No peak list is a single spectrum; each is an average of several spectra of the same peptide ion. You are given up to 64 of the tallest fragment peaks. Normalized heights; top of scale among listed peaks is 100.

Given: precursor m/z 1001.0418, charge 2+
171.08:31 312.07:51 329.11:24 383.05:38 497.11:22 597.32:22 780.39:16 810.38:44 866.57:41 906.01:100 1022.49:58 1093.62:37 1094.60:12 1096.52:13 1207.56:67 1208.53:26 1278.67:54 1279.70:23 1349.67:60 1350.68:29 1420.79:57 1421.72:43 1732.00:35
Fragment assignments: 810.38: y8 | 1022.49: y10 | 1093.62: y11 | 1207.56: y12 | 1278.67: y13 | 1349.67: y14 | 1420.79: y15 | 1732.00: y18 | 866.57: y18++ | 171.08: b2 | 1094.60: y11 isotope | 1208.53: y12 isotope | 1279.70: y13 isotope | 1350.68: y14 isotope | 1421.72: y15 isotope
First choice: GIVPDVAAANAVLYSLAGSGR
Assignment confidence: 90%
Mods: none; Molecular formula: C88H145N25O28; Calculated mass: 2000.0691 Da; Intensity explained: 68%; Bond coverage: 9 of 20; Order taken from the database: G1-I2, P4-V6, V12-L13, Y14-R21

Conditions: This one is from Zea mays. The fragments were produced by HCD. Low-resolution MS/MS; allow 0.5 m/z on fragment masses.